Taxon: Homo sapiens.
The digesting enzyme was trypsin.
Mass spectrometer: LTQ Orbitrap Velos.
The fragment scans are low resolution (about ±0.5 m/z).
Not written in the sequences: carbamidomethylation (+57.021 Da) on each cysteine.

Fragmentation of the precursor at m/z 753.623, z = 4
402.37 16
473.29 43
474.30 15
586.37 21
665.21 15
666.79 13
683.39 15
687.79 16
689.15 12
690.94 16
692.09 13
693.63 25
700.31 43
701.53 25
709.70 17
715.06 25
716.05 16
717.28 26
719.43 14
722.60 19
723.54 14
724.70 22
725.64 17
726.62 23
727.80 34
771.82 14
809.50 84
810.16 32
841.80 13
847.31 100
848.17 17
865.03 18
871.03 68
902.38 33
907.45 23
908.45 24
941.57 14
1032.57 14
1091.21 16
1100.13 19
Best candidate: YKPDEQPSLM(+15.99)PHHDASTFTINIALNR (confidence 90%)
Theoretical neutral mass: 3010.4607 Da; Backbone bonds with an ion: 5 of 25; Source protein: Procollagen-lysine,2-oxoglutarate 5-dioxygenase 1 (PLOD1, Q02809); Protein positions: 645-670; Taxon: Homo sapiens; Measured neutral mass: 3010.463 Da; Order taken from the database: Y1-T19, L24-R26
Fragment assignments:
402.37 16 y3
473.29 43 y4
474.30 15 y4+i
586.37 21 y5
665.21 15 ?
666.79 13 ?
683.39 15 y6-NH3
687.79 16 ?
689.15 12 ?
690.94 16 ?
692.09 13 ?
693.63 25 ?
700.31 43 y6
701.53 25 ?
709.70 17 ?
715.06 25 ?
716.05 16 ?
717.28 26 ?
719.43 14 ?
722.60 19 ?
723.54 14 ?
724.70 22 ?
725.64 17 ?
726.62 23 ?
727.80 34 ?
771.82 14 ?
809.50 84 b21^3
810.16 32 ?
841.80 13 ?
847.31 100 b22^3
848.17 17 ?
865.03 18 ?
871.03 68 b23^3
902.38 33 ?
907.45 23 ?
908.45 24 ?
941.57 14 ?
1032.57 14 ?
1091.21 16 b19-H2O^2
1100.13 19 b19^2